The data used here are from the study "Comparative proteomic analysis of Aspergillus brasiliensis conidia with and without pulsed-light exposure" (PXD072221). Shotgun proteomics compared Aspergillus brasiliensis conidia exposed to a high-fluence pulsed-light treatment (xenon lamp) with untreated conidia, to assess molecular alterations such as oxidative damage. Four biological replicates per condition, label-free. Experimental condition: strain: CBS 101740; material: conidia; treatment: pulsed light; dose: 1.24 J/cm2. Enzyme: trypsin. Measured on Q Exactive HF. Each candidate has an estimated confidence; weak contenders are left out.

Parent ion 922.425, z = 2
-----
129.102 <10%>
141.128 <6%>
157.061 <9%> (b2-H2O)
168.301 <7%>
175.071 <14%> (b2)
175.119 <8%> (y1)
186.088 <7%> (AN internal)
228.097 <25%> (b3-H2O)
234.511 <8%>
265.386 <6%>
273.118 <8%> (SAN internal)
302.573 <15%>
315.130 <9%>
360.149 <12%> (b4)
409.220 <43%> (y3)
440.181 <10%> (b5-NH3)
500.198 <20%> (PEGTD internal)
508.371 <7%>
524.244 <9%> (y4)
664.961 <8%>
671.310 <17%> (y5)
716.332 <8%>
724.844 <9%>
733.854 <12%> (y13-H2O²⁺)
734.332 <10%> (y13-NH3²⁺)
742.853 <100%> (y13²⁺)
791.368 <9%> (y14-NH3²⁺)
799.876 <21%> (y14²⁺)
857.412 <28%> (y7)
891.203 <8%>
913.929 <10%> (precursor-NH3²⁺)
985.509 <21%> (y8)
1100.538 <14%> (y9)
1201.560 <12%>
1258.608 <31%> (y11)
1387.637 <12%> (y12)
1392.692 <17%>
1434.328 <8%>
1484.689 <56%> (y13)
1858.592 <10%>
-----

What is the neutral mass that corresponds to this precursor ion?
1842.835 Da, from (m/z − 1.00728) × 2.

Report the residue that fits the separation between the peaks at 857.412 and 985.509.
The gap amounts to 128.097; the matching residue is lysine (K) at residue mass 128.095.

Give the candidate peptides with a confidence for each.
SSANPEGTDKSVFDSFR (0.99)

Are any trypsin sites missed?
1 (after K10).

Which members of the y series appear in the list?
y1, y3, y4, y5, y7, y8, y9, y11, y12, y13 and y14.